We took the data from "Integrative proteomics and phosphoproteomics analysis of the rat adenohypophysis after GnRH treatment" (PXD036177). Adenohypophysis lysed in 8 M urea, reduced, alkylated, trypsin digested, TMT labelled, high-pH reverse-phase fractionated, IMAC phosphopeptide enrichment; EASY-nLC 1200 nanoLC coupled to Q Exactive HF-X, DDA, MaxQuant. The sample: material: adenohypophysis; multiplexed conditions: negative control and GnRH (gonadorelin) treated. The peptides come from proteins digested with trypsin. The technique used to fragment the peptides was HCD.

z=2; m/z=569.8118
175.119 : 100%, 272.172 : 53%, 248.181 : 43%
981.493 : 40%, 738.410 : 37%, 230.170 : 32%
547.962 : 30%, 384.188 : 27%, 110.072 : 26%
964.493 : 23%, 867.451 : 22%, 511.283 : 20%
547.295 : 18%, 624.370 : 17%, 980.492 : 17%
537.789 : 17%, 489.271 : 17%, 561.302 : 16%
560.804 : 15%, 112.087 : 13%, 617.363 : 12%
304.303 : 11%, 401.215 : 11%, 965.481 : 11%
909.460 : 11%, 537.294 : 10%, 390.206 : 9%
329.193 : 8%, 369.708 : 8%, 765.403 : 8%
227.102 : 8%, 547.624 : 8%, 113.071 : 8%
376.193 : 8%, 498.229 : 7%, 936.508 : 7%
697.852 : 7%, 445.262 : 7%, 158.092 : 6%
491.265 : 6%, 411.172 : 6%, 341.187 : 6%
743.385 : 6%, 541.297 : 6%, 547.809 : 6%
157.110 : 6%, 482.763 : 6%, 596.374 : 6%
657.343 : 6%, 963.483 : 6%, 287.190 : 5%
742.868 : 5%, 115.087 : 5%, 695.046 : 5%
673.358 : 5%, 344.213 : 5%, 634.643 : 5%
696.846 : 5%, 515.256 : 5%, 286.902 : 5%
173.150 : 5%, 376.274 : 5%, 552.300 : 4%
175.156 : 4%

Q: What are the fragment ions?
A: 110.07 immonium H, 112.09 immonium R-NH3, 157.11 y1-H2O, 158.09 y1-NH3, 175.12 y1, 230.17 intact tag, 287.19 b1, 369.71 b5^2, 384.19 y3-NH3, 401.22 y3, 482.76 b7^2, 498.23 y4-NH3, 511.28 b3, 515.26 y4, 560.80 p-H2O^2, 561.30 p-NH3^2, 596.37 a4, 624.37 b4, 738.41 b5, 765.40 y6, 936.51 a7, 964.49 b7

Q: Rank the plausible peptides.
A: (+229.16)-GSHLNPER (confidence 0.95)

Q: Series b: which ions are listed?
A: b1, b3, b4, b5 and b7.

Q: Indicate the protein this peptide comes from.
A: Alanine--tRNA ligase, mitochondrial (Aars2, D3ZX08), residues 654 to 661.

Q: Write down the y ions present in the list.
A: y1, y3, y4 and y6.

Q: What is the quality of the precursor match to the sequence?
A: The theoretical value, m/z 569.8120, yields a relative error of -0.3 ppm.